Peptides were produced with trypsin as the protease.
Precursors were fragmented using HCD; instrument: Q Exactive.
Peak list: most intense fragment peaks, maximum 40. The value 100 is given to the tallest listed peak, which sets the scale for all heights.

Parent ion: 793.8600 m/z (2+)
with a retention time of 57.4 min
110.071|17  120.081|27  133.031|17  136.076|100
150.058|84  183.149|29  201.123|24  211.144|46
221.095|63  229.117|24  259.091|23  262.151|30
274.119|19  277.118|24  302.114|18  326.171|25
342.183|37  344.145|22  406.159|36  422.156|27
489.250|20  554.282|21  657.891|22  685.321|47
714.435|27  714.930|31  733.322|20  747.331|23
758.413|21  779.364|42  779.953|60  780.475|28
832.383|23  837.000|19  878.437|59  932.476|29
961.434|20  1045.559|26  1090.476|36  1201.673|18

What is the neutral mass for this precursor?
1585.705 Da, from (m/z − 1.00728) × 2.

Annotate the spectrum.
150.058: y1 +M; 221.095: y2 +A; 229.117: b2 +VE; 344.145: b3 +D; 554.282: b5 +PL; 685.321: b6 +M; 832.383: b7 +F; 961.434: b8 +E; 1090.476: b9 +E; 201.123: a2; 326.171: internal-DPL; 342.183: internal-PLM; 406.159: internal-FEE; 422.156: internal-EEY; 489.250: internal-PLMF; 120.081: imm F; 136.076: imm Y

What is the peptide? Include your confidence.
VEDPLMFEEYIAM
Confidence: confident
Next best: none

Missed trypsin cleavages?
There are none.